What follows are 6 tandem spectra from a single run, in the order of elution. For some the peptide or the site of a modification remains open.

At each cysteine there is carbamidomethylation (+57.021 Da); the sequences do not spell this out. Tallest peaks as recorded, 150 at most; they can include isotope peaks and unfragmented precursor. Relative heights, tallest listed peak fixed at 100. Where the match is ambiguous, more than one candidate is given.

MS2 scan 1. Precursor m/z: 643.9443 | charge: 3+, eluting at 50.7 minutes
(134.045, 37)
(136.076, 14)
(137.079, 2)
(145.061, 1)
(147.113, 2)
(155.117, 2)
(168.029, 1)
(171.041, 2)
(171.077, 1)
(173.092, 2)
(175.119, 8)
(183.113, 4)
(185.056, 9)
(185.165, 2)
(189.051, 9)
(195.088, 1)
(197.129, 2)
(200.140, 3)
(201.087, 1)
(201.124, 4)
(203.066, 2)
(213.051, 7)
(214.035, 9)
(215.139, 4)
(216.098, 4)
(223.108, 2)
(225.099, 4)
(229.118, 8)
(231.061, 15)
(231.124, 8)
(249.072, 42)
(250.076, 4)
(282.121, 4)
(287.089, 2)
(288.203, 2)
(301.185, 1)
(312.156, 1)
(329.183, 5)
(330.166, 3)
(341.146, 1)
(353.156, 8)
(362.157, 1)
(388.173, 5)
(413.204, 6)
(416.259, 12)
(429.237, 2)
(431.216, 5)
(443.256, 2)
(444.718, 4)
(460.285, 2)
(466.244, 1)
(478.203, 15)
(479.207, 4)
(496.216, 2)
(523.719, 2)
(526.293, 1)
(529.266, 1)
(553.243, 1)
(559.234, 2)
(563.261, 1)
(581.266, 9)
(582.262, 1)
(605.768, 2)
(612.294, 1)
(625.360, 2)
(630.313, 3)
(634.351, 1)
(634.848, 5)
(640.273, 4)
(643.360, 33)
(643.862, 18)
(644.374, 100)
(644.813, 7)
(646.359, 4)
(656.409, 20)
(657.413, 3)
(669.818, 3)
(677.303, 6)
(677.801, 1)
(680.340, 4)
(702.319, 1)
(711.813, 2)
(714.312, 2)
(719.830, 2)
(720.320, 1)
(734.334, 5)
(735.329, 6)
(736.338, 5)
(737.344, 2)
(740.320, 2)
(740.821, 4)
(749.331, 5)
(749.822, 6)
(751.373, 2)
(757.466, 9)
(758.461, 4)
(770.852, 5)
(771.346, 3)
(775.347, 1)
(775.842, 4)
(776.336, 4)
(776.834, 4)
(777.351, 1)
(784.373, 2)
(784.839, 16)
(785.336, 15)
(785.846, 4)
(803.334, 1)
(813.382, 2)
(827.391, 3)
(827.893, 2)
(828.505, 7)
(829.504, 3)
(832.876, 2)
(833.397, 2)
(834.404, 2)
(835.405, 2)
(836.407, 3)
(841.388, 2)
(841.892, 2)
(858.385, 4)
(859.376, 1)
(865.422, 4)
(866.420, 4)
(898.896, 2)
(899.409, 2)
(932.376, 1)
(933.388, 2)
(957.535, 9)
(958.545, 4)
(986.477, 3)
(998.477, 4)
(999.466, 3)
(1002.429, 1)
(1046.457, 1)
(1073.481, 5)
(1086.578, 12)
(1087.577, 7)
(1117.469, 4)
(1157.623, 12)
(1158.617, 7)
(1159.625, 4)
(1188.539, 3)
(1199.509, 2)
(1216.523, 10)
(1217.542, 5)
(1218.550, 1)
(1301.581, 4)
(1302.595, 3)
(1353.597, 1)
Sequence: DDKHGSYENAVHSGALDD
Confidence: 99%
Explained intensity: 35% | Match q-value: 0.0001 | Stretches of unproven order: K3-H4, S13-G14
Annotated peaks: 134.045 y1+, 249.072 y2+, 362.157 y3+, 714.312 y7+, 813.382 y8+, 998.477 y10+, 231.061 b2+, 496.216 b4+, 553.243 b5+, 640.273 b6+, 803.334 b7+, 932.376 b8+, 523.719 b9++, 1117.469 b10+, 559.234 b10++, 1216.523 b11+, 1353.597 b12+, 677.303 b12++, 749.331 b14++, 784.839 b15++, 841.388 b16++, 898.896 b17++, 777.351 y15-H2O++, 899.409 y17-NH3++, 213.051 b2-H2O+, 341.146 b3-H2O+, 171.077 b3-H2O++, 478.203 b4-H2O+, 1199.509 b11-NH3+, 711.813 b13-H2O++, 740.320 b14-H2O++, 740.821 b14-NH3++, 775.842 b15-H2O++, 776.336 b15-NH3++, 832.876 b16-NH3++, 203.066 a2+, 775.347 a7+, 1188.539 a11+, 216.098 int(SGA), 282.121 int(HGS), 329.183 int(SGAL), 353.156 int(HSGA), 136.076 immonium Y, 137.079 immonium Y 13C, 250.076 y2+ 13C, 479.207 b4-H2O+ 13C, 677.801 b12++ 13C, 776.834 b15-NH3++ 13C, 785.336 b15++ 13C, 841.892 b16++ 13C

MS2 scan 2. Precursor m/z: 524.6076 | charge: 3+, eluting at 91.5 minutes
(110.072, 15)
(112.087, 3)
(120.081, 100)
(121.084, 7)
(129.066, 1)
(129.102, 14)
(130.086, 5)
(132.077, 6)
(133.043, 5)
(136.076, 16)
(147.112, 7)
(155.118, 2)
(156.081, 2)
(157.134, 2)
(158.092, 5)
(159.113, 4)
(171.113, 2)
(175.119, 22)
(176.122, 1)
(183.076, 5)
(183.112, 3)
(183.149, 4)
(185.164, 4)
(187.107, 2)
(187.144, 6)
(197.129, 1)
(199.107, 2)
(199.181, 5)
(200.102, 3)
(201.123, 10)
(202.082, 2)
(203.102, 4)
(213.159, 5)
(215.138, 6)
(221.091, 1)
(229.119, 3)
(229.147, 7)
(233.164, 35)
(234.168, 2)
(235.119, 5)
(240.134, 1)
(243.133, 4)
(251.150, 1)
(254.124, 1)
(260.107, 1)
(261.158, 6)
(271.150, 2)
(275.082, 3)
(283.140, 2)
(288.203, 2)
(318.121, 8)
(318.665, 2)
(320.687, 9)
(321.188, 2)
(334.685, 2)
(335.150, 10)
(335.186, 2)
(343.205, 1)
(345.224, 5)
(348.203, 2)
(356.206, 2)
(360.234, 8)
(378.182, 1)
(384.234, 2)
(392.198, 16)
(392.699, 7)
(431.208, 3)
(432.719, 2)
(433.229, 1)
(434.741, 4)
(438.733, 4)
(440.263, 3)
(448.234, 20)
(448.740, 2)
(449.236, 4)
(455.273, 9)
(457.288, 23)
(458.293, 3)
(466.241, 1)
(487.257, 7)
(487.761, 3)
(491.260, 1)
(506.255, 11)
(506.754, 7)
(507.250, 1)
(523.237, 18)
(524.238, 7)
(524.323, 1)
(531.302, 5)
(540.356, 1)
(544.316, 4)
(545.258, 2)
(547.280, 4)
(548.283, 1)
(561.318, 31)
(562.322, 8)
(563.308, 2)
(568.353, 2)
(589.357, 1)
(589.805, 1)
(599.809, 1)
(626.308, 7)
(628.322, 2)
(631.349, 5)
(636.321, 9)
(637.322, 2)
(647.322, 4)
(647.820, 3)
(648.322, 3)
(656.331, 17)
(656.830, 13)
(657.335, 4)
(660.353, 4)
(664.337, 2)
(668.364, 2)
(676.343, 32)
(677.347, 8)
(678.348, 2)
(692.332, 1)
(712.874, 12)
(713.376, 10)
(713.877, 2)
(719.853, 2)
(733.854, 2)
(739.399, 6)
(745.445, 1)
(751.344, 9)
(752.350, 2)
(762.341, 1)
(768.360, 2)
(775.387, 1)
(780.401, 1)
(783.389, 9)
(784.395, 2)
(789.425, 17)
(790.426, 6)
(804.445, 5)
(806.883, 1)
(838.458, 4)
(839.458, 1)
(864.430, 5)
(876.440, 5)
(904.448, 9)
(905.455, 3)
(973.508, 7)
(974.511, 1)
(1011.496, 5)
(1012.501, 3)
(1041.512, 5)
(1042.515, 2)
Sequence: FLNRHDLDLICR
Confidence: 99%
Explained intensity: 61% | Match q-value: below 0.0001 | Stretches of unproven order: N3-R4
Annotated peaks: 175.119 y1+, 335.150 y2+, 448.234 y3+, 561.318 y4+, 676.343 y5+, 789.425 y6+, 904.448 y7+, 1041.512 y8+, 656.331 y10++, 712.874 y11++, 261.158 b2+, 531.302 b4+, 668.364 b5+, 334.685 b5++, 783.389 b6+, 392.198 b6++, 1011.496 b8+, 506.255 b8++, 158.092 y1-NH3+, 318.121 y2-NH3+, 431.208 y3-NH3+, 647.322 y10-H2O++, 233.164 a2+, 201.123 int(DL-CO), 229.119 int(DL), 271.150 int(NR), 384.234 int(LNR), 523.237 int(NRHD), 110.072 immonium H, 112.087 immonium R-NH3, 120.081 immonium F, 133.043 immonium C(cam), 121.084 immonium F 13C, 176.122 y1+ 13C, 234.168 a2+ 13C, 392.699 b6++ 13C, 449.236 y3+ 13C, 506.754 b8++ 13C, 524.238 int(NRHD) 13C, 562.322 y4+ 13C, 647.820 y10-H2O++ 13C, 648.322 y10-H2O++ 13C2, 656.830 y10++ 13C, 657.335 y10++ 13C2, 677.347 y5+ 13C, 678.348 y5+ 13C2, 713.376 y11++ 13C, 713.877 y11++ 13C2, 784.395 b6+ 13C, 790.426 y6+ 13C, 905.455 y7+ 13C, 1012.501 b8+ 13C, 1042.515 y8+ 13C

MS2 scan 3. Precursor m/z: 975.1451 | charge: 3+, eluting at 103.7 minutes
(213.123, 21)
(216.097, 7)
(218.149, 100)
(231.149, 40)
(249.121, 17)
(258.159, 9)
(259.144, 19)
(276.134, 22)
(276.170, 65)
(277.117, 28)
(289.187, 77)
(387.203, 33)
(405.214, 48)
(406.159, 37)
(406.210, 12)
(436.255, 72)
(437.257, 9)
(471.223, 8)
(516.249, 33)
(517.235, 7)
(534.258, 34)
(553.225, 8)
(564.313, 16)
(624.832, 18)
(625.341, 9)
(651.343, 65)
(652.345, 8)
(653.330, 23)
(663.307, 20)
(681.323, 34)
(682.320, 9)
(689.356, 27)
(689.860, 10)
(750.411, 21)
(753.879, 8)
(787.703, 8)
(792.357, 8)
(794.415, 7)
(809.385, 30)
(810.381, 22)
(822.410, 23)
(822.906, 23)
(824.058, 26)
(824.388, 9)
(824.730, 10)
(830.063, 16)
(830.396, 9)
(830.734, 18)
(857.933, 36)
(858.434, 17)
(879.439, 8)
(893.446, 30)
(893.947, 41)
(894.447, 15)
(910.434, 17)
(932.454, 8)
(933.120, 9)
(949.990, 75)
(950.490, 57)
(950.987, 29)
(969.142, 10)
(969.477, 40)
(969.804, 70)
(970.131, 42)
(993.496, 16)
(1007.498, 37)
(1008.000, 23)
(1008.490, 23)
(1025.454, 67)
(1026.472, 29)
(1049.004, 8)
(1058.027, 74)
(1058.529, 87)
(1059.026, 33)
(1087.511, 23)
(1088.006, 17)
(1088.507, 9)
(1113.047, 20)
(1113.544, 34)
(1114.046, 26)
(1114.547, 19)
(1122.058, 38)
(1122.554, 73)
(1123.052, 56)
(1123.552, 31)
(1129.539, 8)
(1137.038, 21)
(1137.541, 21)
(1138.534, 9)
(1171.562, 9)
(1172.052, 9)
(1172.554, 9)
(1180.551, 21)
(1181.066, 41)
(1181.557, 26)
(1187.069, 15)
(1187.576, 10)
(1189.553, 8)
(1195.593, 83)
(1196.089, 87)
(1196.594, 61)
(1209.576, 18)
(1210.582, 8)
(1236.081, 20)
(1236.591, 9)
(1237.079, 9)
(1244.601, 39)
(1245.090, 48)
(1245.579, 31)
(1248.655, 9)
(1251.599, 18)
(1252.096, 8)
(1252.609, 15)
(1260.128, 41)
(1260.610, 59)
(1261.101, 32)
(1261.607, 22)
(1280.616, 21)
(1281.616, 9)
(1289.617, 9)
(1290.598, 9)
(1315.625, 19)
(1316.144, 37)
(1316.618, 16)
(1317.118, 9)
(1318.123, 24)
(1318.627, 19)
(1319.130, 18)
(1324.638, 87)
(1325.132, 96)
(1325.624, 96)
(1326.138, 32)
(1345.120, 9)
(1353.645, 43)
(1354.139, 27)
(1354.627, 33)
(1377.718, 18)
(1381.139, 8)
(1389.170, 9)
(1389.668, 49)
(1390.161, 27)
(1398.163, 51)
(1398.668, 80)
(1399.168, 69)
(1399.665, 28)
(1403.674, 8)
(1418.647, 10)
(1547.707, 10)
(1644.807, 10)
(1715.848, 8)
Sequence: KFEEFQTDLAAHEERVNEVSQFAAK
Confidence: 99%
Explained intensity: 81% | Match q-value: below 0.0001 | Stretches of unproven order: R15-V16, N17-E18
Annotated peaks: 218.149 y2+, 289.187 y3+, 436.255 y4+, 564.313 y5+, 651.343 y6+, 750.411 y7+, 993.496 y9+, 1248.655 y11+, 624.832 y11++, 1377.718 y12+, 689.356 y12++, 753.879 y13++, 822.410 y14++, 857.933 y15++, 893.446 y16++, 949.990 y17++, 1007.498 y18++, 1058.027 y19++, 1122.058 y20++, 1195.593 y21++, 1260.128 y22++, 1324.638 y23++, 1398.163 y24++, 276.170 b2+, 405.214 b3+, 534.258 b4+, 681.323 b5+, 809.385 b6+, 910.434 b7+, 1025.454 b8+, 1209.576 b10+, 1280.616 b11+, 1087.511 b18++, 1137.038 b19++, 1180.551 b20++, 1244.601 b21++, 1318.123 b22++, 1353.645 b23++, 1389.170 b24++, 1049.004 y19-H2O++, 1113.047 y20-H2O++, 1113.544 y20-NH3++, 1187.069 y21-NH3++, 1251.599 y22-NH3++, 1315.625 y23-H2O++, 1389.668 y24-NH3++, 258.159 b2-H2O+, 259.144 b2-NH3+, 387.203 b3-H2O+, 516.249 b4-H2O+, 517.235 b4-NH3+, 663.307 b5-H2O+, 792.357 b6-NH3+, 1171.562 b20-H2O++, 1236.081 b21-NH3++, 1345.120 b23-NH3++, 653.330 a5+, 969.142 p-H2O+++, 969.477 p-NH3+++, 216.097 int(SQ), 249.121 int(FE-CO), 276.134 int(FQ), 277.117 int(FE), 406.159 int(FEE), 553.225 int(FEEF), 437.257 y4+ 13C, 652.345 y6+ 13C, 682.320 b5+ 13C, 689.860 y12++ 13C, 810.381 b6+ 13C, 822.906 y14++ 13C, 858.434 y15++ 13C, 893.947 y16++ 13C, 894.447 y16++ 13C2, 950.490 y17++ 13C, 950.987 y17++ 13C2, 969.804 p-NH3+++ 13C, 970.131 p-NH3+++ 13C2, 1008.000 y18++ 13C, 1058.529 y19++ 13C, 1059.026 y19++ 13C2, 1088.006 b18++ 13C, 1088.507 b18++ 13C2, 1114.046 y20-NH3++ 13C, 1114.547 y20-NH3++ 13C2, 1122.554 y20++ 13C, 1123.052 y20++ 13C2, 1123.552 y20++ 13C3, 1137.541 b19++ 13C, 1187.576 y21-NH3++ 13C, 1196.089 y21++ 13C, 1196.594 y21++ 13C2, 1210.582 b10+ 13C, 1236.591 b21-NH3++ 13C, 1252.096 y22-NH3++ 13C, 1281.616 b11+ 13C, 1318.627 b22++ 13C, 1319.130 b22++ 13C2, 1325.132 y23++ 13C, 1325.624 y23++ 13C2, 1354.139 b23++ 13C, 1390.161 y24-NH3++ 13C, 1398.668 y24++ 13C, 1399.168 y24++ 13C2, 1399.665 y24++ 13C3

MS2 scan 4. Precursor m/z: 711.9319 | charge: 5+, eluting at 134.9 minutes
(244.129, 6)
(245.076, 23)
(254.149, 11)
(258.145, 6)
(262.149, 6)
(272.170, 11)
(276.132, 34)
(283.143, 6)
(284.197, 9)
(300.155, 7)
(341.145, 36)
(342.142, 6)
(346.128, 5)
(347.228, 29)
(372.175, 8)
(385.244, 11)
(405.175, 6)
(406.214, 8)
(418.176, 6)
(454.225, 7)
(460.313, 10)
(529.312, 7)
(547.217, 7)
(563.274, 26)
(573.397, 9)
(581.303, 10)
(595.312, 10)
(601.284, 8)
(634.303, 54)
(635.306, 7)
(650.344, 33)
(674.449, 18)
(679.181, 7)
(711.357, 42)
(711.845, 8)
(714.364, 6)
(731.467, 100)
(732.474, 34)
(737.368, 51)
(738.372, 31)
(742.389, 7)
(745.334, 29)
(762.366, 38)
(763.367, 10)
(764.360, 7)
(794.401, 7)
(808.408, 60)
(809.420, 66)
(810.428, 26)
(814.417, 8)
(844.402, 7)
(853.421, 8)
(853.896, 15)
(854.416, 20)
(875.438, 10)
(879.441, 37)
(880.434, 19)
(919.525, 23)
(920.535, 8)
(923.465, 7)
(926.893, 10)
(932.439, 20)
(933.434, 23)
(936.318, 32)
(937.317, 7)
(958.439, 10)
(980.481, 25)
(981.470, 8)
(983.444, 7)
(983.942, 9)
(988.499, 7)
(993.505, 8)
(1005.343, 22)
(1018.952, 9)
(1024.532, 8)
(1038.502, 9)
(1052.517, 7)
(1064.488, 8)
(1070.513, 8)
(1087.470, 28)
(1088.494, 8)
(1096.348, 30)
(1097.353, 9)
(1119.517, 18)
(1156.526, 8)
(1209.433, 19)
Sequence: KECENCDCLQGFQLTHSLGGGTGSGMGTLLISK
Confidence: 90%
Explained intensity: 24% | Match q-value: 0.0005 | Stretches of unproven order: K1-E2, N5-D7, Q10-S24, G25-M26, I31-K33
Annotated peaks: 347.228 y3+, 460.313 y4+, 573.397 y5+, 674.449 y6+, 731.467 y7+, 919.525 y9+, 258.145 b2+, 418.176 b3+, 547.217 b4+, 936.318 b7+, 1096.348 b8+, 1209.433 b9+, 385.244 int(GTLL), 732.474 y7+ 13C, 920.535 y9+ 13C, 937.317 b7+ 13C, 1097.353 b8+ 13C

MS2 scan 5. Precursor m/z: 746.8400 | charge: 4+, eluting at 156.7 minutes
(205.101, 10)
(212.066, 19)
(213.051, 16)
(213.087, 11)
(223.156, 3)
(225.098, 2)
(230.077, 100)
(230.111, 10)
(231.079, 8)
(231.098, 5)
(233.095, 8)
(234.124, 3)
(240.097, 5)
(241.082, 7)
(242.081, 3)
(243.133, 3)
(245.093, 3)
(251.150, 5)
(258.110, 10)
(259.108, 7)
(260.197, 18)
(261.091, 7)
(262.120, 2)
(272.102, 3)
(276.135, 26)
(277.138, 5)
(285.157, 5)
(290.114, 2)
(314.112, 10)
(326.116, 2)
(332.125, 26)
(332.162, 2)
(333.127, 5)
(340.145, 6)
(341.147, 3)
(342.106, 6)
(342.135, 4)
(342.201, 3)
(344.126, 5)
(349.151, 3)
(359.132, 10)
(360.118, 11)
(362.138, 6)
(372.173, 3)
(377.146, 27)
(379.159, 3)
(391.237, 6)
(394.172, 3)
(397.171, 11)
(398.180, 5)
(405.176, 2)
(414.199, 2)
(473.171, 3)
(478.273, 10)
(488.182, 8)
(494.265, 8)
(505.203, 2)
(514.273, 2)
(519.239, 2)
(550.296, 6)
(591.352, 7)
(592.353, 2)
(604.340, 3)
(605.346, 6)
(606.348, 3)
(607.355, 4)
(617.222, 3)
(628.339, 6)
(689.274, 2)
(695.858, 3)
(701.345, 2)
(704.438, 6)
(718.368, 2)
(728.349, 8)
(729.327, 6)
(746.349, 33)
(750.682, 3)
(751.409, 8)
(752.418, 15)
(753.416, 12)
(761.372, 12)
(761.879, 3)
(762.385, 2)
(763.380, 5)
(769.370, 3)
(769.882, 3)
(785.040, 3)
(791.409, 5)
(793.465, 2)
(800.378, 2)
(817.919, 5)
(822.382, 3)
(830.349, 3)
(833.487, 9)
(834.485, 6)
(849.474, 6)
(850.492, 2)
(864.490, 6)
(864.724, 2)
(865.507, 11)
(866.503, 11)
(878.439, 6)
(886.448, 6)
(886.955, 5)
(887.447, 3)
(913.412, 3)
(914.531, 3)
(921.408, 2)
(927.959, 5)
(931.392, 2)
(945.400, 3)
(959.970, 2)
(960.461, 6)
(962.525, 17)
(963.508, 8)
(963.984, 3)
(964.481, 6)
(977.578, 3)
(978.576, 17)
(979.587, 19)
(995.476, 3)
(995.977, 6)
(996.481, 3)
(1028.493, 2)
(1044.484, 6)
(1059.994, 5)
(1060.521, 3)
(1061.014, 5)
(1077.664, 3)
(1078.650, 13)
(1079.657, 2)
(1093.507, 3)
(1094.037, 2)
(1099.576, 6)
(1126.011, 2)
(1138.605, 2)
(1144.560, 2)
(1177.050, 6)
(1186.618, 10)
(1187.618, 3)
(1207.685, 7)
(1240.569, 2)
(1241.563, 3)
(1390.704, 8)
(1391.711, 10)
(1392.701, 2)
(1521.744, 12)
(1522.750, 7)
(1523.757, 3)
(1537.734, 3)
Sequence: DNFQETMEAM(ox)HIMGFSHEEILSMLK
Confidence: 80%
Other candidates: DNFQETM(ox)EAMHIMGFSHEEILSMLK - 15%
Annotated peaks (first sequence): 260.197 y2+, 391.237 y3+, 478.273 y4+, 591.352 y5+, 704.438 y6+, 833.487 y7+, 962.525 y8+, 1099.576 y9+, 550.296 y9++, 1186.618 y10+, 1390.704 y12+, 695.858 y12++, 1521.744 y13+, 761.372 y13++, 817.919 y14++, 886.448 y15++, 959.970 y16++, 995.476 y17++, 1059.994 y18++, 750.682 y19+++, 1240.569 y21++, 230.077 b2+, 377.146 b3+, 505.203 b4+, 212.066 b2-H2O+, 213.051 b2-NH3+, 359.132 b3-H2O+, 360.118 b3-NH3+, 488.182 b4-NH3+, 617.222 b5-NH3+, 349.151 a3+, 205.101 int(TM-CO), 213.087 int(ET-H2O), 223.156 int(HI-CO), 225.098 int(SH), 231.098 int(ET), 233.095 int(TM), 234.124 int(NF-CO), 240.097 int(QE-H2O), 243.133 int(EI), 251.150 int(HI), 258.110 int(QE), 261.091 int(ME), 262.120 int(NF), 276.135 int(FQ), 332.125 int(MEA), 332.162 int(LSM), 344.126 int(ETM-H2O), 362.138 int(ETM), 405.176 int(FQE), 231.079 b2+ 13C, 277.138 int(FQ) 13C, 333.127 int(MEA) 13C, 592.353 y5+ 13C, 761.879 y13++ 13C, 762.385 y13++ 13C2, 834.485 y7+ 13C, 886.955 y15++ 13C, 995.977 y17++ 13C, 996.481 y17++ 13C2, 1187.618 y10+ 13C, 1391.711 y12+ 13C, 1522.750 y13+ 13C, 1523.757 y13+ 13C2

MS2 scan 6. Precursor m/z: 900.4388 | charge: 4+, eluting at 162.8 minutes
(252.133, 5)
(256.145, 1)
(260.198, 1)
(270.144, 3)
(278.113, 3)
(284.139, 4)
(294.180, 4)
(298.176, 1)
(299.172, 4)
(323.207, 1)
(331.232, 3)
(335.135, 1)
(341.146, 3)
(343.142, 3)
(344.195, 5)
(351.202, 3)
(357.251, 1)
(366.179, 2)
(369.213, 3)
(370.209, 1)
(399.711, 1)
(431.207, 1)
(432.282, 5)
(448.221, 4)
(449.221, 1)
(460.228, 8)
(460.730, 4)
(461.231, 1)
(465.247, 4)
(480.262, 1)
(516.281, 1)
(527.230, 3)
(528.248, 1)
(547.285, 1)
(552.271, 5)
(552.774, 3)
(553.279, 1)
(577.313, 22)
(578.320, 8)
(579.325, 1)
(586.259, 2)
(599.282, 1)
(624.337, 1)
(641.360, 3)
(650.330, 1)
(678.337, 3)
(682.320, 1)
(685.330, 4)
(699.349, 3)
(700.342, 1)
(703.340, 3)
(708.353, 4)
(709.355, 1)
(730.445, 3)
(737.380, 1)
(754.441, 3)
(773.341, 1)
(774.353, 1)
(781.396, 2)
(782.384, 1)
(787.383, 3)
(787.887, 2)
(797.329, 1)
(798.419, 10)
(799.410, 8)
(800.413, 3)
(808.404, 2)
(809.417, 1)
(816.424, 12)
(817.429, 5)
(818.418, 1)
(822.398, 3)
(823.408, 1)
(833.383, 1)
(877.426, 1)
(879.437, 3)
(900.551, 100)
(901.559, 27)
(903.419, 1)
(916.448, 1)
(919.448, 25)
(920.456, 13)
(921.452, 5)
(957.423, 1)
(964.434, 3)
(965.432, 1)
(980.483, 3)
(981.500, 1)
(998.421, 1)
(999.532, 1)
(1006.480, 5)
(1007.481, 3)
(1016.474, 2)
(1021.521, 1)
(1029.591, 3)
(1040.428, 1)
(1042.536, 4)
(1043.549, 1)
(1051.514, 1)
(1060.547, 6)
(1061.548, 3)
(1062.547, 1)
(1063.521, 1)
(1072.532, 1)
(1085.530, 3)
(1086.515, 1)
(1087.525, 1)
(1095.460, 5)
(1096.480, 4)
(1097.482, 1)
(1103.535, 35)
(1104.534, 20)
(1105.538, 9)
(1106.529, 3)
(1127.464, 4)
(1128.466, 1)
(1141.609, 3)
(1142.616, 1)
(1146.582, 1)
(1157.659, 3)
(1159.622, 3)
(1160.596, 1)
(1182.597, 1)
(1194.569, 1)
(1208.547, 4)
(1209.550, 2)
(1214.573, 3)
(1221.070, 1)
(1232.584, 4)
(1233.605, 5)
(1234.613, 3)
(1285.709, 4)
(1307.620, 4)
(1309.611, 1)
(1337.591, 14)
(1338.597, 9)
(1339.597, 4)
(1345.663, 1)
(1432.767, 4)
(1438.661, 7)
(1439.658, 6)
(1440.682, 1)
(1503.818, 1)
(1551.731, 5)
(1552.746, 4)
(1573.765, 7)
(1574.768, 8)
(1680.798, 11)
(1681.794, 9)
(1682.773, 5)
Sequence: IGYNPATVPFVPISGWHGDNMLEPSPNMPWFK
Confidence: 90%
Explained intensity: 44% | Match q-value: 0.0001 | Stretches of unproven order: I1-N4, P5-V8, P9-F10, P12-M21, F31-K32
Annotated peaks: 294.180 y2+, 480.262 y3+, 577.313 y4+, 708.353 y5+, 822.398 y6+, 919.448 y7+, 460.228 y7++, 1006.480 y8+, 1103.535 y9+, 552.271 y9++, 1232.584 y10+, 1345.663 y11+, 448.221 b4+, 816.424 b8+, 1060.547 b10+, 1159.622 b11+, 1085.530 y9-H2O+, 1086.515 y9-NH3+, 1214.573 y10-H2O+, 528.248 b5-NH3+, 599.282 b6-NH3+, 699.349 b7-H2O+, 798.419 b8-H2O+, 1042.536 b10-H2O+, 1141.609 b11-H2O+, 1551.731 b29-NH3++, 252.133 int(PAT-H2O), 256.145 int(PW-CO), 270.144 int(PAT), 278.113 int(YN), 284.139 int(PW), 298.176 int(TVP), 335.135 int(GYN), 343.142 int(PNM), 344.195 int(VPF), 369.213 int(PATV), 431.207 int(PWF), 527.230 int(PSPNM), 678.337 int(PISGWH), 773.341 int(PNMPWF), 449.221 b4+ 13C, 460.730 y7++ 13C, 461.231 y7++ 13C2, 552.774 y9++ 13C, 553.279 y9++ 13C2, 578.320 y4+ 13C, 579.325 y4+ 13C2, 709.355 y5+ 13C, 817.429 b8+ 13C, 823.408 y6+ 13C, 920.456 y7+ 13C, 921.452 y7+ 13C2, 1007.481 y8+ 13C, 1043.549 b10-H2O+ 13C, 1061.548 b10+ 13C, 1062.547 b10+ 13C2, 1087.525 y9-NH3+ 13C, 1104.534 y9+ 13C, 1105.538 y9+ 13C2, 1142.616 b11-H2O+ 13C

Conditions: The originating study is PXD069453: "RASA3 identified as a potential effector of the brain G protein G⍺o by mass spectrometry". Organism of origin: Mus musculus. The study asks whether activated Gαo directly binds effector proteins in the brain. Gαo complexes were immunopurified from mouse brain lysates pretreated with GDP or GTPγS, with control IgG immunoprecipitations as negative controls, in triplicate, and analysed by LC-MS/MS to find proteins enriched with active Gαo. Experimental condition: material: whole brain lysate immunoprecipitate; treatment: control IgG IP; extract: gel plug in-gel tryptic digest. The digest was prepared with trypsin. Acquisition instrument: Q Exactive Plus.